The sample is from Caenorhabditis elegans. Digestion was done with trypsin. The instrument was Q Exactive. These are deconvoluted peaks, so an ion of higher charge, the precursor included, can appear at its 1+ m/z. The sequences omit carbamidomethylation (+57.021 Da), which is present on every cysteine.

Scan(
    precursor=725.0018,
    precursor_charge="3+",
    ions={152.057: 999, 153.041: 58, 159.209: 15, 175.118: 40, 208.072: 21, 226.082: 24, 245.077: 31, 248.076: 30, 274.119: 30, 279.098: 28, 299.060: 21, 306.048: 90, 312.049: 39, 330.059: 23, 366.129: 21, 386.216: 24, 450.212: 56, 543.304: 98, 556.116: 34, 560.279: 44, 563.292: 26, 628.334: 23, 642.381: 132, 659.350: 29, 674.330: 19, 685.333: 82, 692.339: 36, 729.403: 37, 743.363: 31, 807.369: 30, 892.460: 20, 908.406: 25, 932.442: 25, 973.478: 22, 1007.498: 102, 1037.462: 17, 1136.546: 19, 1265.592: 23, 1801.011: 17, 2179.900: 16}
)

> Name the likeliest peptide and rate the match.
- RCLIVSYDEETDEIQM(ox)R (prob. 0.99)

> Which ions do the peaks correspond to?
[(642.381, "b5"), (1007.498, "b8"), (543.304, "b4"), (450.212, "y3"), (175.118, "y1"), (729.403, "b6"), (692.339, "y5"), (743.363, "y6-CH4SO"), (807.369, "y6"), (563.292, "y4"), (908.406, "y7"), (386.216, "y3-CH4SO"), (1265.592, "b10"), (366.129, "internal SYD"), (892.460, "b7"), (674.330, "y5-H2O"), (1136.546, "b9"), (1037.462, "y8")]

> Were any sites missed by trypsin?
1 skipped, after R1.